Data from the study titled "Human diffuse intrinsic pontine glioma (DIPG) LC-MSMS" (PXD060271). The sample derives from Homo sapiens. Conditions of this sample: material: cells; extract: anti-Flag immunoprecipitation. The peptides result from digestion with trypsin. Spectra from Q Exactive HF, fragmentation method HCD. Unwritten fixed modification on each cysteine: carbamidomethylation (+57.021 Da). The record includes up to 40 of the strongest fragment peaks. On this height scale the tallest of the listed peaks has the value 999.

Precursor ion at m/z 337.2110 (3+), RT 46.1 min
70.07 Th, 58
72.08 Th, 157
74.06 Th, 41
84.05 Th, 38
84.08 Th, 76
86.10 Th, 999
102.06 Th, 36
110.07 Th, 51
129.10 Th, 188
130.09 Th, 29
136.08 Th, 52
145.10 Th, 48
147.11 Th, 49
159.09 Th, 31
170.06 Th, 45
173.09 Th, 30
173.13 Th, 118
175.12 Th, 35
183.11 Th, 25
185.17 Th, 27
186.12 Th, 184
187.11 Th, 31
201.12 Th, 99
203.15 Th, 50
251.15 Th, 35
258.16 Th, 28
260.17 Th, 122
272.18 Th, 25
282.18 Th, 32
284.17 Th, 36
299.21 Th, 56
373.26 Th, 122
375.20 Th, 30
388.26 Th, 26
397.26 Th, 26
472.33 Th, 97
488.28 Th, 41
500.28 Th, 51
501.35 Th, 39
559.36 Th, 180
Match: TRLELLHK
Assignment confidence: very strong
Formula: C45H80N14O12
Error: +3.1 ppm
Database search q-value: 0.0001
Source protein: ORC ubiquitin ligase 1 (OBI1, Q5W0B1)
Protein positions: 90-97
Observed mass: 1008.611 Da
Stretches of unproven order: T1-R2
Labelled peaks: 74.06 y1^2, 84.05 immonium E-H2O, 84.08 immonium K-NH3, 86.10 immonium L/I, 102.06 immonium E, 110.07 immonium H, 129.10 y1-H2O, 130.09 y1-NH3, 147.11 y1, 186.12 b3^2, 251.15 internal-LH, 258.16 b2, 284.17 y2, 397.26 y3, 500.28 b4